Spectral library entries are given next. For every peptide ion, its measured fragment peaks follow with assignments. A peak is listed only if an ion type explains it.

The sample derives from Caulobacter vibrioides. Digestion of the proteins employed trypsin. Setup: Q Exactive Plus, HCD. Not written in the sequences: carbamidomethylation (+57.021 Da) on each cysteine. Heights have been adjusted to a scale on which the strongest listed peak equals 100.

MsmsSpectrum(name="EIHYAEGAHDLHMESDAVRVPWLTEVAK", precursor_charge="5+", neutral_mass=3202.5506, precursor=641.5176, productMz=np.array([231.097, 251.150, 273.134, 301.129, 317.218, 362.182, 380.193, 525.246, 547.308, 553.239, 562.242, 593.093, 593.293, 593.494, 593.692, 596.281, 637.915, 638.116, 638.315, 638.516, 638.714, 660.393, 678.308, 684.904, 687.313, 742.423, 778.400, 785.932, 821.082, 850.454, 887.770, 915.972, 943.523, 1218.559]), intensity=np.array([16, 16, 17, 18, 28, 52, 40, 19, 35, 29, 16, 34, 45, 52, 16, 22, 52, 97, 78, 66, 33, 14, 30, 38, 20, 17, 18, 100, 13, 57, 18, 30, 13, 16]), label=["internal TE", "internal IH", "internal HY-CO", "internal HY", "y3", "b3-H2O", "b3", "b4-H2O", "y5", "b10-H2O++", "b10++", "y26^5", "y26^5 iso1", "y26^5 iso2", "y26^5 iso3", "b5-H2O", "p-H2O^5", "p-NH3^5", "p-NH3^5 iso1", "p-NH3^5 iso2", "p-NH3^5 iso3", "y6", "b12-H2O++", "y12++", "b12++", "y13++", "y20+++", "y14++", "y22+++", "y15++", "y24+++", "y16++", "y8", "b11-H2O"])
Conf.: firm, 99%

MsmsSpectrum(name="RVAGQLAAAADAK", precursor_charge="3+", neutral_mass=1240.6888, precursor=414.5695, productMz=np.array([86.097, 115.087, 120.081, 129.102, 130.086, 143.082, 147.113, 218.149, 475.254, 512.291, 546.287, 617.321]), intensity=np.array([100, 10, 24, 39, 7, 14, 24, 25, 12, 52, 27, 10]), label=["L/I immonium", "internal AA-CO", "b2-NH3++", "y1-H2O", "y1-NH3", "internal AA", "y1", "y2", "y5", "b5", "y6", "y7"])
Conf.: firm, 99%